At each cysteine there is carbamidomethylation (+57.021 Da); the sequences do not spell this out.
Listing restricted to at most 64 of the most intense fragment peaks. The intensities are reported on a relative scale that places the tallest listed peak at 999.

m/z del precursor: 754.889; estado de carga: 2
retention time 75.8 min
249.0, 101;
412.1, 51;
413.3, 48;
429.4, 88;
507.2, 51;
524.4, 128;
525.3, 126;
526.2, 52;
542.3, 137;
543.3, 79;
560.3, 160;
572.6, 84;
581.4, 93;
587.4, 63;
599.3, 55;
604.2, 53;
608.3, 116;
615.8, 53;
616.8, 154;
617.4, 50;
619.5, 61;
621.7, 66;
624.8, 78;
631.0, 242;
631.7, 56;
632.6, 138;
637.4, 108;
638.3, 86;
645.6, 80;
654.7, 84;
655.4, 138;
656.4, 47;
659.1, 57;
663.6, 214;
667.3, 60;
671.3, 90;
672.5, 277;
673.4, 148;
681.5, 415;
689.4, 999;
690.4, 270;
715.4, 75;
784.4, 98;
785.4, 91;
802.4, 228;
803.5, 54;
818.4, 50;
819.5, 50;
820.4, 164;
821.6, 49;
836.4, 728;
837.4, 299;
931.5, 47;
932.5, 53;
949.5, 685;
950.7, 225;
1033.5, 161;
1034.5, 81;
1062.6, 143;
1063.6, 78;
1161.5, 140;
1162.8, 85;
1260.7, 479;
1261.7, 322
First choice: SSGSQILFGRQVTE
Match probability: 99%
Modifications: none; Chemical formula: C64H105N19O23; Cleavages seen: 8 of 13; Protein: Eukaryotic translation initiation factor 5B (SPAC56F8.03, Q10251); Residues: 1023-1036; Observed mass: 1507.763 Da; Order not fixed by the main ion series: S1-Q5, G9-R10
Explained peaks:
- y2, 249.0
- y6, 689.4
- y7, 836.4
- y8, 949.5
- y9, 1062.6
- b6, 560.3
- b8, 820.4
- b10, 1033.5
- b11, 1161.5
- b11++, 581.4
- b12, 1260.7
- b13++, 681.5
- y6-H2O, 671.3
- y7-H2O, 818.4
- y8-H2O, 931.5
- y8-NH3, 932.5
- b6-H2O, 542.3
- b7-H2O, 655.4
- b8-H2O, 802.4
- y6 M+1, 690.4
- b8 M+1, 821.6
- y7 M+1, 837.4
- b10 M+1, 1034.5
- y9 M+1, 1063.6
- b12 M+1, 1261.7

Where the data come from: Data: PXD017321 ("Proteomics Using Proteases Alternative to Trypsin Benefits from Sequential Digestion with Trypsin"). Organism of origin: Schizosaccharomyces pombe OY26. The sample: strain: oy26; material: whole cell lysate; extract: in-gel digest with GluC. The protein sample was treated with Glu-C for digestion. Instrument: LTQ Orbitrap Elite, CID. Expect fragment mass errors of up to 0.5 m/z.